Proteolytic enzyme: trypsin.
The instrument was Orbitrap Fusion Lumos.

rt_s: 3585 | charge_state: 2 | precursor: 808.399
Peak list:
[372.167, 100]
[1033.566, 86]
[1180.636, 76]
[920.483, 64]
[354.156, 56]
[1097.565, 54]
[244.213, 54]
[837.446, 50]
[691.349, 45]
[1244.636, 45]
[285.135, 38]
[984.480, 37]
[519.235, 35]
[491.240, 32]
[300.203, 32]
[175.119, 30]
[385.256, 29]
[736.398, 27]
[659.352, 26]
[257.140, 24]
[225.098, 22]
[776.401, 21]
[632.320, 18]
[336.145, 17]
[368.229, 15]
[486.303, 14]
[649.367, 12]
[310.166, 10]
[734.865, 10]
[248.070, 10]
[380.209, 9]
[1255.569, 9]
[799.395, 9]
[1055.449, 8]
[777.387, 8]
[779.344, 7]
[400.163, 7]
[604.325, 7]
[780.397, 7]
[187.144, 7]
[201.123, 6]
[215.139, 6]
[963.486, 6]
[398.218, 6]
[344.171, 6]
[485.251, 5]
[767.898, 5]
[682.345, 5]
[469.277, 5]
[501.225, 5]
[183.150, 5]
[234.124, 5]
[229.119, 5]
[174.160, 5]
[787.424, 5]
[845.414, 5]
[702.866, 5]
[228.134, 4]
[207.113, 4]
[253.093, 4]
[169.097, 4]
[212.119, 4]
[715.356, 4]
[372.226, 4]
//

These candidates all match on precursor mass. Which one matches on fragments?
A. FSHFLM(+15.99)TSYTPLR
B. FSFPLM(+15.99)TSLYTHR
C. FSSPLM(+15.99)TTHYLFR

FSHFLM(+15.99)TSYTPLR, listed as A. Counting the matched b and y ions gives 14 for A, 4 for B and 3 for C.

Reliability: near certain
Fragment ions: 175.12 = y1 | 207.11 = a2 | 225.10 = internal-SH | 257.14 = internal-HF-CO | 285.14 = internal-HF | 344.17 = a3 | 354.16 = b3-H2O | 368.23 = y3-NH3 | 372.17 = b3 | 385.26 = y3 | 398.22 = internal-HFL | 469.28 = y4-NH3 | 485.25 = internal-SHFL | 486.30 = y4 | 491.24 = a4 | 501.23 = b4-H2O | 519.24 = b4 | 604.33 = a5 | 632.32 = b5 | 649.37 = y5 | 659.35 = y11-CH4SO++ | 682.35 = y11-H2O++ | 691.35 = y11++ | 702.87 = y12-CH4SO++ | 715.36 = b6-CH4SO | 734.87 = y12++ | 736.40 = y6 | 776.40 = parent-CH4SO++ | 799.40 = parent-H2O++ | 837.45 = y7 | 920.48 = y8-CH4SO | 984.48 = y8 | 1033.57 = y9-CH4SO | 1097.57 = y9 | 1180.64 = y10-CH4SO | 1244.64 = y10